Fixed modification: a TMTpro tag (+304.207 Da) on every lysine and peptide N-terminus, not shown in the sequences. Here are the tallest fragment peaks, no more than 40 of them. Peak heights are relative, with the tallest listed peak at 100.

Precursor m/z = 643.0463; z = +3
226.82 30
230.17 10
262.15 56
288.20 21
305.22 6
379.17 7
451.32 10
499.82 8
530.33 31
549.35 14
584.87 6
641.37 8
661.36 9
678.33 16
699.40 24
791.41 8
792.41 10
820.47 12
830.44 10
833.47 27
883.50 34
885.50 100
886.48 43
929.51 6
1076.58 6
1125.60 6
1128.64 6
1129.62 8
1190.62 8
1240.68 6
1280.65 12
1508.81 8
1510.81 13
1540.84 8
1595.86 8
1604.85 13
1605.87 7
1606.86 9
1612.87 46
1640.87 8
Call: KNFVANDLELR, more likely than not, 65%; or KNFVANDIELR, less likely, 35%
Neutral mass: 1926.117 Da
Assignments for the first candidate: 288.20 [y2 +LR], 530.33 [y4 +LE], 830.44 [y7 +AND], 929.51 [y8 +V], 1076.58 [y9 +F], 1190.62 [y10 +N], 499.82 [b3++ +KNF], 549.35 [b4++ +V], 584.87 [b5++ +A], 699.40 [b7++ +ND], 820.47 [b9++ +LE], 305.22 [tag ion]
Likely interfering peptide: EDEIAAEAMGINTTR, 3+, precursor 642.32. Ions: 661.36 [y6], 678.33 [b3], 791.41 [b4], 792.41 [y7]

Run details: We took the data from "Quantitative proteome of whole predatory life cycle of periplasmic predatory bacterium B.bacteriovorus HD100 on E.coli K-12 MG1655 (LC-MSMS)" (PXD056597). The sample analysed here came from Bdellovibrio bacteriovorus HD100. The enzyme used for digestion was trypsin. The mass spectrometer was Orbitrap Fusion Lumos.